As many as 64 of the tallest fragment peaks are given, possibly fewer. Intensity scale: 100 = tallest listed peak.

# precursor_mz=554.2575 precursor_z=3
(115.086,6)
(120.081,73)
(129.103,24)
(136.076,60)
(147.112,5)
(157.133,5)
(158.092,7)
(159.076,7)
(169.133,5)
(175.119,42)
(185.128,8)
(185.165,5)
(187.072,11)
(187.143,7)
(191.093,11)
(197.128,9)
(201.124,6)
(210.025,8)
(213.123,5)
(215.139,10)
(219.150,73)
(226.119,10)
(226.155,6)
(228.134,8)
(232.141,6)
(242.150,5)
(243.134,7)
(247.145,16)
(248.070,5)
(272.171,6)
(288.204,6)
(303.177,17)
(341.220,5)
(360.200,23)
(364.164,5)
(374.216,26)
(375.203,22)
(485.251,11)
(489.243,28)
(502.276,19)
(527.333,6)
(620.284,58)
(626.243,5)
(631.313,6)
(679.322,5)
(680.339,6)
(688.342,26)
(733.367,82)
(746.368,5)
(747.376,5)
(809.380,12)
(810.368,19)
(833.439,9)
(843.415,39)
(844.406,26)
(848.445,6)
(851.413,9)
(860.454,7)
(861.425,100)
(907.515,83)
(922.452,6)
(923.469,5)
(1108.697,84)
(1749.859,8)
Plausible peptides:
#1 MPHEMIAYGEQAAGR 99%
Mods: none; Chemical formula: C70H109N21O22S2; Precursor mass error: +0.6 ppm; Bonds covered: 10 of 14; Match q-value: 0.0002; Organism: Streptomyces rimosus; Neutral mass: 1659.751 Da
Annotation: {"Y immonium": 136.076, "y1-NH3": 158.092, "y1": 175.119, "y2": 232.141, "y3": 303.177, "internal-PHE": 364.164, "y4": 374.216, "y5-NH3": 485.251, "y5": 502.276, "b5": 626.243, "y6": 631.313, "internal-PHEMIA": 679.322, "y7": 688.342, "b7": 810.368, "y8": 851.413, "y9": 922.452}

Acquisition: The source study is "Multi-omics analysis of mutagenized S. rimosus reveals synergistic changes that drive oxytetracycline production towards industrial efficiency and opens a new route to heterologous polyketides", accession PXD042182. The specimen is from Streptomyces rimosus subsp. rimosus. Sample conditions: material: cells. The protease used was trypsin. Mass spectrometer used: Q Exactive HF. These are deconvoluted peaks, so an ion of higher charge, the precursor included, can appear at its 1+ m/z.